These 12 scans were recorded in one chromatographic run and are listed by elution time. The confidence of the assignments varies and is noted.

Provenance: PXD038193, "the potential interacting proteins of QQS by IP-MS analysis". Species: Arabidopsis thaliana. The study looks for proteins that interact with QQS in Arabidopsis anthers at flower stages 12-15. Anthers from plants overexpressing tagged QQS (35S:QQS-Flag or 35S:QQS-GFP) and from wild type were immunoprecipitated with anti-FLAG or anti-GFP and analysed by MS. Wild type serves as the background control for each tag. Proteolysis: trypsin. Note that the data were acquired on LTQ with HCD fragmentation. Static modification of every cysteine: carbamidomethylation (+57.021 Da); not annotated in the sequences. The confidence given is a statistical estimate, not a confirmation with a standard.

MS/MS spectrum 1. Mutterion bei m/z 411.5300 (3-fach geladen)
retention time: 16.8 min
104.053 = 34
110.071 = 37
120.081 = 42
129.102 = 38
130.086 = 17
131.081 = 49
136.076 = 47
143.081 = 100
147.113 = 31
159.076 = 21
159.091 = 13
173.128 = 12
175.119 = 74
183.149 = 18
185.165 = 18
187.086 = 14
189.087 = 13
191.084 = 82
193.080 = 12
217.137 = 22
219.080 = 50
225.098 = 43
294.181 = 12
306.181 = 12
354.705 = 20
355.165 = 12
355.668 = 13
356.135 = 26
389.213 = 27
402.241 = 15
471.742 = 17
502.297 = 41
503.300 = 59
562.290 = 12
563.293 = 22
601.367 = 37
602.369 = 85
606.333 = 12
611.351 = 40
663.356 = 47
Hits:
* SHMLNMSHFK at M+1 (about even, 55%)
Measured neutral mass: 1231.568 Da (M+1 peak)
Assignments: 104.053 [M immonium] | 110.071 [H immonium] | 120.081 [F immonium] | 129.102 [y1-18] | 130.086 [y1-17] | 147.113 [y1] | 225.098 [b2] | 294.181 [y2] | 356.135 [b3]

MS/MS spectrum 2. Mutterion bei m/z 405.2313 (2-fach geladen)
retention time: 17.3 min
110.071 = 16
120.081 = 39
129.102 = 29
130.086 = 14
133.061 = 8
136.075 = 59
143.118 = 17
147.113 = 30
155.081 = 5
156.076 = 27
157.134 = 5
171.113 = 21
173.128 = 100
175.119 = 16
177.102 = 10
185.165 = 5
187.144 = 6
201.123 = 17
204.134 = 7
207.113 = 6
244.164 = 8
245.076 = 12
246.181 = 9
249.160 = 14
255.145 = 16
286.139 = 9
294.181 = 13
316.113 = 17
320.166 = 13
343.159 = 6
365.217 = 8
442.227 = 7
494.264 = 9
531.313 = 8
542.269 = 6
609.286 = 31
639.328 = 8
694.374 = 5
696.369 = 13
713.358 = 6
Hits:
* LGADVVVH (more likely than not, 75%)
Measured neutral mass: 808.448 Da
Assignments: 110.071 [H immonium] | 143.118 [a2] | 156.076 [y1] | 171.113 [b2] | 255.145 [y2] | 696.369 [y7]

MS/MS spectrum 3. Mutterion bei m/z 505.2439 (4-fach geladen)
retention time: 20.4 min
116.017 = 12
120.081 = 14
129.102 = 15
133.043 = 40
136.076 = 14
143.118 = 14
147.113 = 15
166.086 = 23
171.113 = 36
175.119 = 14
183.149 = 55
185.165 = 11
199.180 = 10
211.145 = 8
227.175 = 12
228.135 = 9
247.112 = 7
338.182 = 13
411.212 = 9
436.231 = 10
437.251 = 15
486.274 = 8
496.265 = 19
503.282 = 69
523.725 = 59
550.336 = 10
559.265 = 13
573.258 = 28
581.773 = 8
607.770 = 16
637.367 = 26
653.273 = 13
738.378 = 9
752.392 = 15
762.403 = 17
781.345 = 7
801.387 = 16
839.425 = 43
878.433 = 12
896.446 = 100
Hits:
* AWVHHQGDDVCPIPGTTK (highly likely, 90%)
Mods: only the fixed ones
Measured neutral mass: 2016.946 Da
Termini: one end was not made by the enzyme
Assignments: 129.102 [y1-18] | 133.043 [C(cam) immonium] | 147.113 [y1] | 503.282 [y5] | 523.725 [b9^2] | 573.258 [b10^2] | 653.273 [b11^2]

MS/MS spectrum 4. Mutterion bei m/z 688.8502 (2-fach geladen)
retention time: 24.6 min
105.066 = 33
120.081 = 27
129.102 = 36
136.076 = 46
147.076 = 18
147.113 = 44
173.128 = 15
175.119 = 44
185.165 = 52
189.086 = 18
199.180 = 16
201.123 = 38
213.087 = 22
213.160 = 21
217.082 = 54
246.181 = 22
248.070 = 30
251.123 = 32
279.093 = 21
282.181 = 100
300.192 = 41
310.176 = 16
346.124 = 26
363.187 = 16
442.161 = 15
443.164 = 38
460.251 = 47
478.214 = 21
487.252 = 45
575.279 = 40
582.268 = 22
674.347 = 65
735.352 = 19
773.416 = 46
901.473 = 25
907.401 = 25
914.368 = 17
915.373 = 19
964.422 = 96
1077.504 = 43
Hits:
* LSVLGGDGTVDTDK (almost certain, 99%)
Mods: none
Measured neutral mass: 1375.686 Da
Termini: one end was not made by the enzyme
Assignments: 129.102 [y1-18] | 147.113 [y1] | 173.128 [a2] | 201.123 [b2] | 282.181 [b3-18] | 300.192 [b3] | 363.187 [y3] | 478.214 [y4] | 735.352 [y7] | 907.401 [y9] | 964.422 [y10] | 1077.504 [y11]

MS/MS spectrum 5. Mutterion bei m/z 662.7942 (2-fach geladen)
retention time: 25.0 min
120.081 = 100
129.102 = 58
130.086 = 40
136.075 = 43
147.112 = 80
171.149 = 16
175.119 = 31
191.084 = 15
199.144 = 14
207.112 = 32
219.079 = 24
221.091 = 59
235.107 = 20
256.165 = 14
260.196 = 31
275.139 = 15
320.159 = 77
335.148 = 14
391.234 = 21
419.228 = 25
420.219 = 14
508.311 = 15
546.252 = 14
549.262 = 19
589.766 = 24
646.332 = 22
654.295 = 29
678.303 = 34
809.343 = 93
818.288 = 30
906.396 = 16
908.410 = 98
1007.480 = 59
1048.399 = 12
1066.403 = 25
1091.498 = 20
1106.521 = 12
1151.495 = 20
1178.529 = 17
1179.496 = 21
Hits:
* M(ox)ASILEVDDCR (less likely, 30%)
Measured neutral mass: 1323.574 Da
Assignments: 175.119 [y1] | 191.084 [a2] | 219.079 [b2] | 335.148 [y2] | 906.396 [y7] | 1106.521 [y9]

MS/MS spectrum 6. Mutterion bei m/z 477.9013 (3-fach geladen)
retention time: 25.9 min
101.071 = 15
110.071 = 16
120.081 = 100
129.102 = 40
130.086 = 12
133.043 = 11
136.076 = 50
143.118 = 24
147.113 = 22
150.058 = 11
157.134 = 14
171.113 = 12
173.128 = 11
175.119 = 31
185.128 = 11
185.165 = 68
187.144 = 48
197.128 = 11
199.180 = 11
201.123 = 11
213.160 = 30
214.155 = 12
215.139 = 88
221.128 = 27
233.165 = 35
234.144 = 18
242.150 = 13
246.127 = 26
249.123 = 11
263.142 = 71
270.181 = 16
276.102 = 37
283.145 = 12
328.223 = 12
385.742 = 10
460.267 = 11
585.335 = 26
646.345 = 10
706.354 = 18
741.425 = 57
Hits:
* LFCISGHVNKPC (less likely, 35%)
Measured neutral mass: 1430.682 Da
Assignments: 110.071 [H immonium] | 120.081 [F immonium] | 133.043 [C(cam) immonium] | 233.165 [a2] | 276.102 [y2]

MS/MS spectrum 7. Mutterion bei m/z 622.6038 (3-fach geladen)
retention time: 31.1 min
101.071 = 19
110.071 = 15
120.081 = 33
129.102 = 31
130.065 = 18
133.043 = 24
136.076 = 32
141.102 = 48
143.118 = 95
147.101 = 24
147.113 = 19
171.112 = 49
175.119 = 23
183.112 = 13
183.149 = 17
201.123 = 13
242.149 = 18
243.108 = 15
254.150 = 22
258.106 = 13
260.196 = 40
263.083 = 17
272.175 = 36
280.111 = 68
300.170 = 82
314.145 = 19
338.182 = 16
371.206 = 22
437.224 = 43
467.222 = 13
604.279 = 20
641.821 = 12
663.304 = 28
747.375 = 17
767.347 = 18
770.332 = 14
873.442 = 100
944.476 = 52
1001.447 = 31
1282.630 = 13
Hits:
* CFGGSQEVSFYHEYR (highly likely, 90%)
Mods: only the fixed ones
Measured neutral mass: 1864.790 Da
Termini: one end was not made by the enzyme
Assignments: 101.071 [Q immonium] | 110.071 [H immonium] | 120.081 [F immonium] | 133.043 [a1] | 136.076 [Y immonium] | 175.119 [y1] | 280.111 [a2] | 338.182 [y2] | 467.222 [y3] | 604.279 [y4] | 767.347 [y5] | 1001.447 [y7]

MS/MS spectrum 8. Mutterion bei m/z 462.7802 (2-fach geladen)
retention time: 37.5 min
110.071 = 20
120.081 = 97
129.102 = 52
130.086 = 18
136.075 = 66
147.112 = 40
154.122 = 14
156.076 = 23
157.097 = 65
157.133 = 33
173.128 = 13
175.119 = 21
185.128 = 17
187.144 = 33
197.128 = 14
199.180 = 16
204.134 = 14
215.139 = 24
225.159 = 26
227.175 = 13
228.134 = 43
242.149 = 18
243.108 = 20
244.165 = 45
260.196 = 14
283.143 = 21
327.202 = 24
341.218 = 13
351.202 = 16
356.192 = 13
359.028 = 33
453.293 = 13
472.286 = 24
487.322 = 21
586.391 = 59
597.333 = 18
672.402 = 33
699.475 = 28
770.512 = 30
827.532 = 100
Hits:
* LTILQLSH (more likely than not, 80%)
Measured neutral mass: 923.546 Da
Assignments: 110.071 [H immonium] | 156.076 [y1] | 187.144 [a2] | 197.128 [b2-18] | 215.139 [b2] | 243.108 [y2] | 356.192 [y3] | 597.333 [y5]

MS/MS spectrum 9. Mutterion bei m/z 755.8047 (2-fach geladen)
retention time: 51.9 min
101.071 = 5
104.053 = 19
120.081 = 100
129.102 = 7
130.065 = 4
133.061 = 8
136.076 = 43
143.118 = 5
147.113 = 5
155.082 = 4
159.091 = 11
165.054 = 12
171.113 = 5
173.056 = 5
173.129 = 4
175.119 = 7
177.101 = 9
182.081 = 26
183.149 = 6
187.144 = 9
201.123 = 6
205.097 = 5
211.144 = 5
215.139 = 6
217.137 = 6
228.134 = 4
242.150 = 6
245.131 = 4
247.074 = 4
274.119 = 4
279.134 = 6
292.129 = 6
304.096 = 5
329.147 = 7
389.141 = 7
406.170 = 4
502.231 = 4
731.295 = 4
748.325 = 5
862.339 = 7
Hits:
* QYNLDNMMDGFY (highly likely, 85%)
Mods: none
Measured neutral mass: 1509.595 Da
Termini: one end was not made by the enzyme
Assignments: 101.071 [a1] | 104.053 [M immonium] | 120.081 [F immonium] | 136.076 [Y immonium] | 173.056 [internal DG] | 177.101 [internal GF-28] | 182.081 [y1] | 205.097 [internal GF] | 228.134 [internal NL] | 247.074 [internal MD] | 274.119 [b2-18] | 292.129 [b2] | 304.096 [internal MDG] | 329.147 [y2] | 389.141 [b3-17] | 406.170 [b3] | 502.231 [b4-17] | 731.295 [b6-17] | 748.325 [b6] | 862.339 [b7-17]

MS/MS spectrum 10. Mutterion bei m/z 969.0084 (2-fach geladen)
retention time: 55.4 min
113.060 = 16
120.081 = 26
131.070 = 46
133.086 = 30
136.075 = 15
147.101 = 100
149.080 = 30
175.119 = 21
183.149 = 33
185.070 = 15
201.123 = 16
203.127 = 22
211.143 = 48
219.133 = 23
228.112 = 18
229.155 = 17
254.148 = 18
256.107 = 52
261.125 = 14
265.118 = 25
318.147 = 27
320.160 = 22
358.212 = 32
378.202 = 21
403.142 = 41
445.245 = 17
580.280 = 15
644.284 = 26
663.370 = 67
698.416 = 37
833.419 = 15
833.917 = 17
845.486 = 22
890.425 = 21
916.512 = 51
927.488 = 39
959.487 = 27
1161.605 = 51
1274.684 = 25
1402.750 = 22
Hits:
* TYIVDSGATLPGVPIFSSL (more likely than not, 70%)
Measured neutral mass: 1936.002 Da
Assignments: 120.081 [F immonium] | 136.075 [Y immonium] | 201.123 [y2-18] | 219.133 [y2] | 254.148 [internal PGV] | 265.118 [b2] | 358.212 [internal PIF] | 378.202 [b3] | 445.245 [internal PIFS] | 663.370 [y6] | 890.425 [b9-18] | 916.512 [y9]

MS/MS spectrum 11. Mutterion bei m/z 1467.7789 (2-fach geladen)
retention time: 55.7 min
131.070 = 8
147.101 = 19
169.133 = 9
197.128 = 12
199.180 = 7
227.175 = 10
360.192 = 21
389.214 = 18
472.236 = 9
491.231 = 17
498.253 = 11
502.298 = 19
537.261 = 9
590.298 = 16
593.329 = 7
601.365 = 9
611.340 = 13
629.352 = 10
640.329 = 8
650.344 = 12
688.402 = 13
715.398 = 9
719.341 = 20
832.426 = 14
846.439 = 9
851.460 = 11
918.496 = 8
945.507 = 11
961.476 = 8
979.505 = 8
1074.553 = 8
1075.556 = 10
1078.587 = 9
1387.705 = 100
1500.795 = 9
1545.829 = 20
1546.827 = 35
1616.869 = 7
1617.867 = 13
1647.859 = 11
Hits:
* TVLDSLPSSISSVFLPPVDLTDLSSSTR at M+1 (highly likely, 90%)
Mods: none
Measured neutral mass: 2933.543 Da (M+1 peak)
Assignments: 472.236 [internal PSSIS] | 498.253 [b5-18] | 537.261 [y5] | 611.340 [b6-18] | 629.352 [b6] | 650.344 [y6] | 979.505 [y9] | 1387.705 [y13] | 1500.795 [y14] | 1546.827 [b15] | 1647.859 [y15]

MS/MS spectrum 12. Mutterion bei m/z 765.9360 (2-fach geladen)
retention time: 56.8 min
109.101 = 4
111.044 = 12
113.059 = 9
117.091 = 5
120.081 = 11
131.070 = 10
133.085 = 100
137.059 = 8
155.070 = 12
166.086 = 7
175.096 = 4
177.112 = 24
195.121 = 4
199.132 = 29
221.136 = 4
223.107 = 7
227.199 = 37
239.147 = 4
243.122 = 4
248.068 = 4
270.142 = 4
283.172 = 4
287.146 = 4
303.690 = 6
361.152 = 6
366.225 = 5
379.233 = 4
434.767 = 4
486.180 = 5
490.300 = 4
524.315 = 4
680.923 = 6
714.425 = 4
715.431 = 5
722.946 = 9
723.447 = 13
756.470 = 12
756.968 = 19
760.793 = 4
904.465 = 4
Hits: not identified
Measured neutral mass: 1529.857 Da